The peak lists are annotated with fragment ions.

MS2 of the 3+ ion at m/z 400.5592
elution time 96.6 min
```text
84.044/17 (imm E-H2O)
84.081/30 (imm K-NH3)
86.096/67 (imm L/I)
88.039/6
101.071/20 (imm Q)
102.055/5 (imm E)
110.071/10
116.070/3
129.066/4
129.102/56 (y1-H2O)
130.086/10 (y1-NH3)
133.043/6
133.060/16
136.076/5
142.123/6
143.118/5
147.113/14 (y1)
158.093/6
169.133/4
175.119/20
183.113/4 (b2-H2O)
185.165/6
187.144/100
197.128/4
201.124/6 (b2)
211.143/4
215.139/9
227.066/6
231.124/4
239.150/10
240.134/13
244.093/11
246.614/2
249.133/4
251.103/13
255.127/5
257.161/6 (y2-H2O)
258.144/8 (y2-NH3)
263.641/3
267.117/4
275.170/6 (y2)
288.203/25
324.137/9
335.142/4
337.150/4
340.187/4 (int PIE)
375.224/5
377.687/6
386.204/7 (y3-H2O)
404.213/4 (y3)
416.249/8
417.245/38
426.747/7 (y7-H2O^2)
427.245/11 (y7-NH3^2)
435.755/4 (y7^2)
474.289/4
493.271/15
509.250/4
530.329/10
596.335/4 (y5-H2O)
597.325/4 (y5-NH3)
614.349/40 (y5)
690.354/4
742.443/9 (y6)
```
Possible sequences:
* LSEQKPIEQK (prob. 25%)
* LSEQKPLEQK (prob. 25%)
* ISEQKPIEQK (prob. 25%)
* ISEQKPLEQK (prob. 25%)
Leucine and isoleucine cannot be told apart here.
Observed mass: 1198.656 Da

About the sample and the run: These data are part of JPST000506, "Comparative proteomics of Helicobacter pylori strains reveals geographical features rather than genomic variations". Recorded for this sample: organism: Helicobacter pylori. Digestion enzyme: trypsin.